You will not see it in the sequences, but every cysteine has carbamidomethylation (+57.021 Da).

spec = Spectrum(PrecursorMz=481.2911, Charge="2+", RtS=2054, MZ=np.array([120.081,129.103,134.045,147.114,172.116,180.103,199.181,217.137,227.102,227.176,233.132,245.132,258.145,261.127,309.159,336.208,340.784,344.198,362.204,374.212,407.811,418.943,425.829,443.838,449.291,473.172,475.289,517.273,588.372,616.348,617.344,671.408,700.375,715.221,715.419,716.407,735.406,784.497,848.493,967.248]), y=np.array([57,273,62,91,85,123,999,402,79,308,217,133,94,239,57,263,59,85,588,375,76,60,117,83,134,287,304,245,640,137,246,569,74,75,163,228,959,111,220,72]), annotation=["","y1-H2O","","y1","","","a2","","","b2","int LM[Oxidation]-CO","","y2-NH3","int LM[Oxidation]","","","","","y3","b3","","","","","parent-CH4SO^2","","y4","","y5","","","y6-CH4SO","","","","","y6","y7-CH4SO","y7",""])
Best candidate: LLM[Oxidation]IISQK
Probability: 99%
Formula: C43H80N10O12S
Backbone bonds with an ion: 6 of 7
From protein: Telomeric repeat-binding factor 1 (TERF1, P54274)
Position in protein: 214-221
Protein's organism: Homo sapiens
Order taken from the database: S6-Q7

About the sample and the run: Origin (species): Homo sapiens. Enzymatic digestion was performed using trypsin. Which fragmentation method? HCD.